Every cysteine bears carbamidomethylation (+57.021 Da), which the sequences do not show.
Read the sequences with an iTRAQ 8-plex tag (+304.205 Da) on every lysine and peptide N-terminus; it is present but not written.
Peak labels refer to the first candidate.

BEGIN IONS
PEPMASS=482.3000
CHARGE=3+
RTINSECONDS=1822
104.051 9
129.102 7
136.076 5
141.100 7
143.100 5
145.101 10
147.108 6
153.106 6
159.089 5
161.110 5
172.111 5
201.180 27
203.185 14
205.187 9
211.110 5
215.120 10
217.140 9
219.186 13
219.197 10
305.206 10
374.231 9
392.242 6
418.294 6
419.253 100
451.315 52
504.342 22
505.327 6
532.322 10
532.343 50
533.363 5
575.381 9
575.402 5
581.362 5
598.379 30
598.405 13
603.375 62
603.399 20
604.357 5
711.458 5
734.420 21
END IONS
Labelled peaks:
451.315	y1
598.379	y2
711.458	y3
419.253	b1
532.343	b2
603.375	b3
734.420	b4
581.362	y2-17
504.342	a2
575.381	a3
104.051	imm(M)
Proposed sequence: NLAMIFK
Conf.: high
Competing matches: none
Formula: C53[13C]14H113N15[15N]2O15S
Calculated monoisotopic mass: 1443.8733 Da
Precursor error: +3.4 ppm
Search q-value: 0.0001
Order taken from the database: none

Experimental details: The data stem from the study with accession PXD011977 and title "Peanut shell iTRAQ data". Sampled organism(s): Arachis hypogaea. Conditions of this sample: run type: fraction series; material: shell; extract: high-pH reversed-phase peptide fraction; itraq channels: mixed treatment conditions. The proteins were cleaved with trypsin. The experiment used TripleTOF 5600 as its mass spectrometer.